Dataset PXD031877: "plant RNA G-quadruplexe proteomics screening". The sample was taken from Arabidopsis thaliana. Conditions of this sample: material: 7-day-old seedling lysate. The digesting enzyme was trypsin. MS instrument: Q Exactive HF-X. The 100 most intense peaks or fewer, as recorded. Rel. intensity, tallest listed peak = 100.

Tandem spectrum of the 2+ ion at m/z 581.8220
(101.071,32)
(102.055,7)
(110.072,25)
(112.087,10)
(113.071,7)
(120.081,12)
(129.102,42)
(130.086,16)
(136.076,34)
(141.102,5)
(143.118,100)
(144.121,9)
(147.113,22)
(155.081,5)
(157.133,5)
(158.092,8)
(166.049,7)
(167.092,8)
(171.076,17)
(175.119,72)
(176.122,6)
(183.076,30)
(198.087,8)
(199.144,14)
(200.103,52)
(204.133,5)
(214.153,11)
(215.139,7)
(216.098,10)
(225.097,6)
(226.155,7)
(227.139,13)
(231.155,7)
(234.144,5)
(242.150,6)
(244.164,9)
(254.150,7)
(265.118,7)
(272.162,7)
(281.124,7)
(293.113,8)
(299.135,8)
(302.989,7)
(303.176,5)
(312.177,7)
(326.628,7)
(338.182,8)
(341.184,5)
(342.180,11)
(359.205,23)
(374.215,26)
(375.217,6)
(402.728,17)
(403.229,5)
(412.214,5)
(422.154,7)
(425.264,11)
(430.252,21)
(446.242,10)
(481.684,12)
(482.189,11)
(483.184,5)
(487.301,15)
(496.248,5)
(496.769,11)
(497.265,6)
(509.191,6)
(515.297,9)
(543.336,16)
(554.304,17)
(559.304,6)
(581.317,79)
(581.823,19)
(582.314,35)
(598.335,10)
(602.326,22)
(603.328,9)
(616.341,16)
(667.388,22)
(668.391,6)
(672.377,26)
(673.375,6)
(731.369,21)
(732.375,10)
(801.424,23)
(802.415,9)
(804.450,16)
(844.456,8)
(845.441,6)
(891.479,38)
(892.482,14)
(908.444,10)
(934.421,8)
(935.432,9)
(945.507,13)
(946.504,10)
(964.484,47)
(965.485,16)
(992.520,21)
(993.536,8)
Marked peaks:
175.119  y1 +R
312.177  y2 +H
425.264  y3 +L
554.304  y4 +E
667.388  y5 +L
804.450  y6 +H
402.728  y6(2+)
891.479  y7 +S
446.242  y7(2+)
992.520  y8 +T
496.769  y8(2+)
272.162  b2 +(cam)-LT
496.248  b4 +SH
158.092  y1-NH3
254.150  b2-H2O
341.184  b3-H2O
143.118  a1
244.164  a2
581.823  precursor(2+)
338.182  int. SHL
102.055  immonium E
110.072  immonium H
112.087  immonium R-NH3
144.121  a1 isotope
176.122  y1 isotope
403.229  y6(2+) isotope
668.391  y5 isotope
892.482  y7 isotope
Assignment: (cam)-LTSHLELHR
Posterior probability: 0.85
Modifications: carbamidomethylation on the N-terminus; Molecular formula: C50H83N17O15; Monoisotopic mass: 1161.6255 Da; Precursor error: +3.4 ppm; From protein: Small ribosomal subunit protein uS15c (rps15, P56805); Residues: 34-42; Order not shown by the fragments: none